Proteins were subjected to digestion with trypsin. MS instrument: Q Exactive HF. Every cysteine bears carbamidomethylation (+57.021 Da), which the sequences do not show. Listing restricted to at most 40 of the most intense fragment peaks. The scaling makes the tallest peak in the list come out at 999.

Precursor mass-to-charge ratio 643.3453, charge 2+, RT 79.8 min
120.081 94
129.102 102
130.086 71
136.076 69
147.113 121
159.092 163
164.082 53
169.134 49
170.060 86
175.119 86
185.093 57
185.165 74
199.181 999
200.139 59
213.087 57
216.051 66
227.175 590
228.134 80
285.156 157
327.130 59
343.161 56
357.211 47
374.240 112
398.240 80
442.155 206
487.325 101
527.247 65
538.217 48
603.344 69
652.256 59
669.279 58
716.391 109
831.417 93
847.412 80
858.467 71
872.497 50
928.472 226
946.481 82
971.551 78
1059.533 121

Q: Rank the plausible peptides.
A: IIMPDNDLNLK
Confidence in the match: 0.99

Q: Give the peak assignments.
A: 199.18 (a2) | 227.18 (b2) | 928.47 (y8) | 442.16 (int PDND) | 147.11 (y1) | 374.24 (y3) | 716.39 (y6) | 129.10 (y1-H2O) | 487.33 (y4) | 831.42 (y7) | 228.13 (int LN) | 130.09 (y1-NH3) | 200.14 (int LN-CO) | 327.13 (int PDN) | 669.28 (int PDNDLN) | 213.09 (int PD) | 185.09 (int PD-CO) | 343.16 (int NDL) | 357.21 (y3-NH3)